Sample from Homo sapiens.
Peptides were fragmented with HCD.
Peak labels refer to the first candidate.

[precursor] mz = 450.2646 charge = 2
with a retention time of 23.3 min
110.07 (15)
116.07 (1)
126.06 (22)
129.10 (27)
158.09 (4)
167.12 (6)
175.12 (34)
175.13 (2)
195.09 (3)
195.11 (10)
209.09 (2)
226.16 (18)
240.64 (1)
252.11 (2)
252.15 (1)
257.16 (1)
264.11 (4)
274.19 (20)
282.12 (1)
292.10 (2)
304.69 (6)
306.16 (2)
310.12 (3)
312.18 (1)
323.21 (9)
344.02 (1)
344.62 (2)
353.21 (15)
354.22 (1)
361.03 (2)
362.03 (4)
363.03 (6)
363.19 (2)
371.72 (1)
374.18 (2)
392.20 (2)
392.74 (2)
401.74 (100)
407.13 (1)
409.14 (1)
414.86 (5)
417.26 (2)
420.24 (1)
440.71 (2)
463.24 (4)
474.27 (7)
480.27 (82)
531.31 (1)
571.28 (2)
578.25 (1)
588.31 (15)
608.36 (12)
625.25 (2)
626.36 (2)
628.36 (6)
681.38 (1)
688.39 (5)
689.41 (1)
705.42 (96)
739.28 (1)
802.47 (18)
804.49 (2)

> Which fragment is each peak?
y1: 175.12
y2: 312.18
y4: 480.27
y4++: 240.64
y5: 608.36
y5++: 304.69
y6: 705.42
y6++: 353.21
y7: 802.47
y7++: 401.74
b2: 195.11
y1-NH3: 158.09
y4-NH3: 463.24
y6-NH3: 688.39
a2: 167.12
int(PK): 226.16
int(PAH): 306.16
int(PPK): 323.21
int(PPKPAH): 628.36
imm H: 110.07

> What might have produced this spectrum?
PPPKPAHR
Confidence: 0.99